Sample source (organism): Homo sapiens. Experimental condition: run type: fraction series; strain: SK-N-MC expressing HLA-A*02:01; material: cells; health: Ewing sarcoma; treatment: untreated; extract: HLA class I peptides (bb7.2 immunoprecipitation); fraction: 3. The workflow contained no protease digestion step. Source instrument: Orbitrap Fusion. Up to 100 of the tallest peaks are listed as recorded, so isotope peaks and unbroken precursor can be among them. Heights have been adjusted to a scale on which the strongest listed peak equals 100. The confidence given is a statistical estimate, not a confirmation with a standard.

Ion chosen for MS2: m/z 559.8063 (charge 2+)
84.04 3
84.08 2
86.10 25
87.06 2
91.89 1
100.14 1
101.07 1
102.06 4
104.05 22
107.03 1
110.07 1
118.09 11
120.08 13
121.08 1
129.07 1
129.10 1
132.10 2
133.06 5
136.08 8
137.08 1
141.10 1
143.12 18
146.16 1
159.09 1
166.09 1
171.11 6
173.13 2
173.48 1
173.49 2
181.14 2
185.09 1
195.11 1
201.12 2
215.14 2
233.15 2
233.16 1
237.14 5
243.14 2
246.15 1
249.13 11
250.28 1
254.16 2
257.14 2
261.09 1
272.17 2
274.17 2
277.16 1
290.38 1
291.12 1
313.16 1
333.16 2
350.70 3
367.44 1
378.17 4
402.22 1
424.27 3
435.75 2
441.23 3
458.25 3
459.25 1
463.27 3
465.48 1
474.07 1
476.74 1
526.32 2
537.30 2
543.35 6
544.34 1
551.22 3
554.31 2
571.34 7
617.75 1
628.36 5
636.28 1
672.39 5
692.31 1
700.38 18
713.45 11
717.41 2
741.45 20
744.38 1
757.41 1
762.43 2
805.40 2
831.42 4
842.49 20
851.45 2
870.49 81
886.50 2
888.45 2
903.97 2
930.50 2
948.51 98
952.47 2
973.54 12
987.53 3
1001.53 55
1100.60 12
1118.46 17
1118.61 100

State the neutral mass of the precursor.
With 1.00728 as the proton mass, (m/z − 1.00728) × 2 = 1117.598 Da.

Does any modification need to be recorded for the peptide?
No, none to report.

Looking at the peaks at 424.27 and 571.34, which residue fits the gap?
The gap comes to 147.07. The residue that fits is phenylalanine (F), residue mass 147.07.

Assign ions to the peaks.
84.04 [immonium E-H2O], 86.10 [immonium L/I], 102.06 [immonium E], 104.05 [immonium M], 118.09 [y1], 120.08 [immonium F], 121.08 [immonium F 13C], 143.12 [a2], 171.11 [b2], 215.14 [internal IE-CO], 243.14 [internal IE], 249.13 [y2], 254.16 [internal PR], 261.09 [internal EM], 378.17 [y3], 424.27 [b4], 435.75 [b8++], 458.25 [internal PRFG], 459.25 [internal PRFG 13C], 543.35 [a5], 544.34 [a5 13C], 554.31 [b5-NH3], 571.34 [b5], 628.36 [b6], 700.38 [internal PRFGIE], 713.45 [a7], 741.45 [b7], 842.49 [a8], 851.45 [y7], 870.49 [b8], 930.50 [y8-H2O], 948.51 [y8], 973.54 [a9], 1001.53 [b9], 1118.61 [parent]

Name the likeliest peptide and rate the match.
GLPRFGIEMV
Confidence: very strong

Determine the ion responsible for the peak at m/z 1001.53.
m/z 1001.53 is b9: the first 9 residues (GLPRFGIEM), charge 1+.